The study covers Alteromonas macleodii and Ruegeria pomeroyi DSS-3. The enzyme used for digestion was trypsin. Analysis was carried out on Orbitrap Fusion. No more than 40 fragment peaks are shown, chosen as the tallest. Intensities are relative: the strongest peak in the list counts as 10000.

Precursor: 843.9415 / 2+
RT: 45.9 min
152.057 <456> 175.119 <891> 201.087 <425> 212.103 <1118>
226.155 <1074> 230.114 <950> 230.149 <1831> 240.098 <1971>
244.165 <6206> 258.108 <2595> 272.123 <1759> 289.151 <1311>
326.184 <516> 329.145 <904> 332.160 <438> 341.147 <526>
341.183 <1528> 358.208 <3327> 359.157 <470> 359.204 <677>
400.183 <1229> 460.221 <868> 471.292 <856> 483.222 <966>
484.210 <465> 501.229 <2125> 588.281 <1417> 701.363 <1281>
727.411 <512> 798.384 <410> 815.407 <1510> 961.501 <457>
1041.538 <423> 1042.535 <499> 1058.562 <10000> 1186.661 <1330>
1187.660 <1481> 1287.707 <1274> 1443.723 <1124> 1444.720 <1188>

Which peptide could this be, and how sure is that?
AAEQTKPAYQQINPK - 99%

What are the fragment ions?
y2+ (244.165); y3+ (358.208); y4+ (471.292); y6+ (727.411); y8+ (961.501); y9+ (1058.562); y10+ (1186.661); y11+ (1287.707); b3+ (272.123); b4+ (400.183); b5+ (501.229); b13+ (1443.723); y2-H2O+ (226.155); y3-NH3+ (341.183); y9-NH3+ (1041.538); b5-H2O+ (483.222); internal AE (201.087); internal NP (212.103); internal QT (230.114); internal TK (230.149); internal EQ-H2O (240.098); internal EQ (258.108); internal AEQ (329.145); internal PAY (332.160); internal EQT-H2O (341.147); internal EQT (359.157); internal PAYQ (460.221); internal PAYQQ (588.281); internal PAYQQI (701.363); y9-NH3+ isotope (1042.535); y10+ isotope (1187.660); b13+ isotope (1444.720)

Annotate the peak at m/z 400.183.
m/z 400.183 is identified as b4+, representing the first 4 residues (AAEQ), charge 1+.

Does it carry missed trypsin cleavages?
No missed cleavages.

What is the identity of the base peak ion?
The m/z 1058.562 peak is y9+, meaning the last 9 residues (PAYQQINPK), charge 1+.